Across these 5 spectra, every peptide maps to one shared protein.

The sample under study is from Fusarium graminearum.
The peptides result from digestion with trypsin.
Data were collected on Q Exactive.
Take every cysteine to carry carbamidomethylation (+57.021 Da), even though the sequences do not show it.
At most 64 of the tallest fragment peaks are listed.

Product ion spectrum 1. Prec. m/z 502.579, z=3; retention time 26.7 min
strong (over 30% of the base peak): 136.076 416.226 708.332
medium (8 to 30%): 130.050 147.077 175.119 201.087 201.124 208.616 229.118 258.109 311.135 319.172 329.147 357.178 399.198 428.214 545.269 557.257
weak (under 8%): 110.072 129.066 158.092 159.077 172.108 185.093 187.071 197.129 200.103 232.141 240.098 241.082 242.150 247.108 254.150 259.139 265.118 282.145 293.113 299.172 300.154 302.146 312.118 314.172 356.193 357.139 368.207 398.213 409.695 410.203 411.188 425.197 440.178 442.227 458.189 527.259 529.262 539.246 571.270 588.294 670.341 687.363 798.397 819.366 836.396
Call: VEQAEIQYEPSGR (99%)
Assigned peaks:
136.076,Imm-Y
158.092,y1-NH3
175.119,y1
185.093,internal-PS
200.103,y4-NH3++
201.087,internal-AE
201.124,a2
208.616,y4++
229.118,b2
232.141,y2
240.098,internal-EQ-H2O
242.150,internal-IQ
258.109,internal-EQ
265.118,internal-YE-CO
293.113,internal-YE
302.146,y3-NH3
311.135,internal-EQA-H2O
314.172,internal-AEI
319.172,y3
329.147,internal-EQA
357.178,b3
398.213,y4-H2O
399.198,y4-NH3
409.695,y7-H2O++
410.203,b4-H2O
411.188,b4-NH3
416.226,y4
428.214,b4
442.227,internal-QAEI
458.189,internal-EQAE
527.259,y5-H2O
529.262,a5
539.246,b5-H2O
545.269,y5
557.257,b5
670.341,b6
708.332,y6
798.397,b7
819.366,y7-NH3
836.396,y7

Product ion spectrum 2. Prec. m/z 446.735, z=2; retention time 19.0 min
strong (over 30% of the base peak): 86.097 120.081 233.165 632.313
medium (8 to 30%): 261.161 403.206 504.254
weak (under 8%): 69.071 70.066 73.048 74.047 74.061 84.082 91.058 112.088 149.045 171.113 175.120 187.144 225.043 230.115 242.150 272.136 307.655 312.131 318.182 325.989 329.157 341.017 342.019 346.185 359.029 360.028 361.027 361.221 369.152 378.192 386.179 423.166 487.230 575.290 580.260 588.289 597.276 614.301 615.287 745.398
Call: FIGATGGNR (99%)
Assigned peaks:
74.061,Imm-T
86.097,Imm-L/I
112.088,Imm-R-NH3
120.081,Imm-F
171.113,internal-IG
175.120,y1
230.115,internal-GAT
233.165,a2
242.150,internal-IGA
261.161,b2
272.136,y2-NH3
307.655,y7-H2O++
318.182,b3
329.157,y3-NH3
346.185,y3
386.179,y4-NH3
403.206,y4
487.230,y5-NH3
504.254,y5
575.290,y6
614.301,y7-H2O
615.287,y7-NH3
632.313,y7
745.398,y8

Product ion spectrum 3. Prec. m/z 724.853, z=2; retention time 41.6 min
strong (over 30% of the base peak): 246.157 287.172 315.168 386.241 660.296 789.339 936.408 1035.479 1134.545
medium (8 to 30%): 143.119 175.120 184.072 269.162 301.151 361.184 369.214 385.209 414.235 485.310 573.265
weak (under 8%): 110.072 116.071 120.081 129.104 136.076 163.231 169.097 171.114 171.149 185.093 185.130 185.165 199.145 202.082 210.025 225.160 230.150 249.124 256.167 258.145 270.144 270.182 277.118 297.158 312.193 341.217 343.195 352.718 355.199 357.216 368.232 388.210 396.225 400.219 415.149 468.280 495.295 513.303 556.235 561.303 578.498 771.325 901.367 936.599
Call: GSGIVVFESPDDAR (99%)
Assigned peaks:
120.081,Imm-F
143.119,internal-GI-CO
171.114,internal-GI
171.149,internal-VV-CO
175.120,y1
184.072,b3-H2O
185.093,internal-SP
199.145,internal-VV
202.082,b3
246.157,y2
249.124,internal-FE-CO
258.145,internal-SGI
270.182,internal-GIV
277.118,internal-FE
287.172,a4
297.158,b4-H2O
315.168,b4
357.216,internal-SGIV
361.184,y3
386.241,a5
396.225,b5-H2O
414.235,b5
415.149,internal-SPDD
485.310,a6
495.295,b6-H2O
513.303,b6
556.235,y5-NH3
573.265,y5
660.296,y6
771.325,y7-H2O
789.339,y7
936.408,y8
1035.479,y9
1134.545,y10

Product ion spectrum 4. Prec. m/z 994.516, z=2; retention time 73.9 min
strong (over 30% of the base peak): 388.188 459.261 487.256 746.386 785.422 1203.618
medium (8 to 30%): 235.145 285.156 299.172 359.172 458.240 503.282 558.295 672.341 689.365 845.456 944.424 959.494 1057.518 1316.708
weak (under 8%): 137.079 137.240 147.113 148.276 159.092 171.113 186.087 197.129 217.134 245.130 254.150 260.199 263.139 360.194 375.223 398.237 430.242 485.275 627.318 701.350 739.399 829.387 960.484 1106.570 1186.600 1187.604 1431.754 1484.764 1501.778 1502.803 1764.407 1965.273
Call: (-17.03)-QIYVANLPFNVGWQDLK (99%)
Assigned peaks:
147.113,y1
159.092,Imm-W
171.113,internal-VA
186.087,internal-AN
197.129,a2
217.134,internal-PF-CO
235.145,internal-YV-CO
245.130,internal-PF
260.199,y2
263.139,internal-YV
285.156,internal-VAN
299.172,internal-ANL
359.172,internal-PFN
360.194,a3
375.223,y3
388.188,b3
458.240,internal-PFNV
459.261,a4
485.275,y4-H2O
487.256,b4
503.282,y4
558.295,b5
672.341,b6
689.365,y5
746.386,y6
785.422,b7
845.456,y7
959.494,y8
1106.570,y9
1186.600,y10-NH3
1187.604,y10-NH3 M+1
1203.618,y10
1316.708,y11
1484.764,y13-NH3
1501.778,y13

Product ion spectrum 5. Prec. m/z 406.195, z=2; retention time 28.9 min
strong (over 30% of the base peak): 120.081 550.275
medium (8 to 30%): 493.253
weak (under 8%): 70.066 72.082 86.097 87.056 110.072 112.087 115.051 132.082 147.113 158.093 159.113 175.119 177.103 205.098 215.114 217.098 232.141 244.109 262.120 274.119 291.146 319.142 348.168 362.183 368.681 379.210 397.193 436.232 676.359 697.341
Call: GGFGGGFGR (99%)
Assigned peaks:
87.056,a2
112.087,Imm-R-NH3
115.051,b2
120.081,Imm-F
158.093,y1-NH3
175.119,y1
177.103,internal-GF-CO
205.098,internal-GF
215.114,y2-NH3
232.141,y2
244.109,b3-H2O
262.120,b3
291.146,a4
319.142,b4
362.183,y3-NH3
379.210,y3
397.193,prec-H2O++
436.232,y4
493.253,y5
550.275,y6
697.341,y7

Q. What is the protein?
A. RRM domain-containing protein (FUG_LOCUS350155, A0A4E9DLV3, Gibberella zeae).

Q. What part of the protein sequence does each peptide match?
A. FIGATGGNR (47-55), QIYVANLPFNVGWQDLK (89-105), GSGIVVFESPDDAR (132-145), GGFGGGFGR (206-214), VEQAEIQYEPSGR (277-289).

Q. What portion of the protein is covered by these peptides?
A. The peptides include 62 of the 351 residues of the protein (18%).